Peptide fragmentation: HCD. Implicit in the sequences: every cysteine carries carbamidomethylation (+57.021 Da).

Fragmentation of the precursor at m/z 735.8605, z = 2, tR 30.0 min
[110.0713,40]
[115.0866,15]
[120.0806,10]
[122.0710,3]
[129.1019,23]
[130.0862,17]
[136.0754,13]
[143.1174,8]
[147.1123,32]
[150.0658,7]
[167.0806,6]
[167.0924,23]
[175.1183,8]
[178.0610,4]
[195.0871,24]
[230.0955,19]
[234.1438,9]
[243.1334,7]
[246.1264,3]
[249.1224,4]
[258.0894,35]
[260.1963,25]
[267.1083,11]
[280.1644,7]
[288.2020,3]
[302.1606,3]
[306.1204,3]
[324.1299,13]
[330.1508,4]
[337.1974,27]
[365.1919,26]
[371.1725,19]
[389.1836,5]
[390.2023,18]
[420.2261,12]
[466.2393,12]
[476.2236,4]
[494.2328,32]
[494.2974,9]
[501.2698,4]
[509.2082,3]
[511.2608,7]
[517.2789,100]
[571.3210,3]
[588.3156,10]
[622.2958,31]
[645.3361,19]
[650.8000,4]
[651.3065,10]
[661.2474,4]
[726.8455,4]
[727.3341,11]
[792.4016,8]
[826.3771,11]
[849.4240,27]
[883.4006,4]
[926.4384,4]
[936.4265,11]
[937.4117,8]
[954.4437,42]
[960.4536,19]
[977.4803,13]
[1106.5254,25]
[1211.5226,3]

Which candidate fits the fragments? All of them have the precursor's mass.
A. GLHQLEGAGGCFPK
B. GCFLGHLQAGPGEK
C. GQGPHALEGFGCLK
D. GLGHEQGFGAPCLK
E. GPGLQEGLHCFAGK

Answer D: GLGHEQGFGAPCLK. Count the b and y ions that match: 2 for A, 1 for B, 4 for C, 18 for D and 1 for E.

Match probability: 99%
Matched peaks: 110.0713 -> immonium H; 120.0806 -> immonium F; 129.1019 -> y1-18; 130.0862 -> y1-17; 143.1174 -> a2; 147.1123 -> y1; 167.0924 -> GH-28 internal; 195.0871 -> GH internal; 230.0955 -> PC-28 internal; 258.0894 -> PC internal; 260.1963 -> y2; 267.1083 -> HE internal; 306.1204 -> GHE-18 internal; 324.1299 -> GHE internal; 337.1974 -> a4; 365.1919 -> b4; 371.1725 -> PCL internal; 420.2261 -> y3; 466.2393 -> a5; 476.2236 -> b5-18; 494.2328 -> b5; 517.2789 -> y4; 588.3156 -> y5; 622.2958 -> b6; 645.3361 -> y6; 650.8000 -> y12^2+; 726.8455 -> parent-18^2+; 792.4016 -> y7; 826.3771 -> b8; 849.4240 -> y8; 883.4006 -> b9; 926.4384 -> a10; 936.4265 -> b10-18; 937.4117 -> b10-17; 954.4437 -> b10; 960.4536 -> y9-17; 977.4803 -> y9; 1106.5254 -> y10; 1211.5226 -> b12